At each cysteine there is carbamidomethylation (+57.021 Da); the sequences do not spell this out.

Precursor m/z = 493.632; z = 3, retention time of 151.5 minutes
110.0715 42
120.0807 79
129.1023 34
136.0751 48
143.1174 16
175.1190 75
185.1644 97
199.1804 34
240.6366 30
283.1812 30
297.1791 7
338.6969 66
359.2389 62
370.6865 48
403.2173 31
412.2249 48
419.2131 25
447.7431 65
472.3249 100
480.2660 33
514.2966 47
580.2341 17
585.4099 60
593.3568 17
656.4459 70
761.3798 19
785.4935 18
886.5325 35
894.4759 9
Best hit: RVHSLTEALIALR
Match confidence: 99%
PTMs: none; Elemental formula: C65H115N21O18; Monoisotopic mass: 1477.8729 Da; Explained intensity: 67%; Bonds covered: 8 of 12; Protein: tRNA modification GTPase MnmE (mnmE, P0A175); Position in protein: 155-167; Species: Pseudomonas putida; Order not fixed by the main ion series: R1-S4, A11-L12
Ions assigned: imm H = 110.0715, b2-NH3++ = 120.0807, y1+ = 175.1190, b4++ = 240.6366, b5++ = 297.1791, b6-H2O++ = 338.6969, y3+ = 359.2389, b7-H2O++ = 403.2173, b7++ = 412.2249, b8++ = 447.7431, y4+ = 472.3249, b4+ = 480.2660, y5+ = 585.4099, b5+ = 593.3568, y6+ = 656.4459, y7+ = 785.4935, y8+ = 886.5325, b8+ = 894.4759

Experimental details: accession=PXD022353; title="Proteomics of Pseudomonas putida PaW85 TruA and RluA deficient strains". Biological source: Pseudomonas putida KT2440. Sample conditions: strain: PaW85 (KT2440 isogenic); material: whole cells; genotype: wild type; medium: M9 glucose + casamino acids; time: mid-log phase. Digestion: trypsin. Source instrument: LTQ Orbitrap XL.